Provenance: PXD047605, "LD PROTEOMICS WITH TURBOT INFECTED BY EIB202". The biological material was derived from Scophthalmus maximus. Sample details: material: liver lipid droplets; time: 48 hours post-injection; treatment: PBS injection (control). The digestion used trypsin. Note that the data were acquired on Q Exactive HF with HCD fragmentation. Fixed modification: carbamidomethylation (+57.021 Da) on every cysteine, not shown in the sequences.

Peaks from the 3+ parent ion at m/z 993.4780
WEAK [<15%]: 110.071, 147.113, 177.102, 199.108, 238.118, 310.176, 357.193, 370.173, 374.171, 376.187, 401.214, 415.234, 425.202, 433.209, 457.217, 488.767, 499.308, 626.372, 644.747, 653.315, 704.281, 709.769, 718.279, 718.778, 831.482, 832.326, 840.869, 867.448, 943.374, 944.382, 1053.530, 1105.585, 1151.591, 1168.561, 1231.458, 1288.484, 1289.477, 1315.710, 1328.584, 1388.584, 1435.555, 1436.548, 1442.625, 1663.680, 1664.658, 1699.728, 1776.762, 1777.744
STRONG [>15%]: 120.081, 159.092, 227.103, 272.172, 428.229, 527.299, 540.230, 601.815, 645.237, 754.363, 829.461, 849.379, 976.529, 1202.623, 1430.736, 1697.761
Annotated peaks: 147.113 y1 +K | 310.176 y2 +Y | 425.202 y3 +D | 540.230 y4 +D | 653.315 y5 +I | 754.363 y6 +T | 867.448 y7 +L | 1053.530 y8 +W | 1168.561 y9 +D | 1328.584 y10 +C | 1442.625 y11 +N | 1697.761 y14 +PSA | 849.379 y14(2+) | 357.193 b3 +GLW | 428.229 b4 +A | 527.299 b5 +V | 626.372 b6 +V | 840.869 y14-NH3(2+) | 1151.591 b12-NH3 | 370.173 internal PSAN | 159.092 Imm-W
Top candidate: GLWAVVNNAGVSIPSANCDWLTIDDYK, high, 90%
Elemental formula: C133H200N34O42S
Precursor error: -5.3 ppm
Explained intensity: 37%
Backbone bonds with an ion: 16 of 26
Species: Scophthalmus maximus
Order not shown by the fragments: G1-W3, N7-I13, P14-A16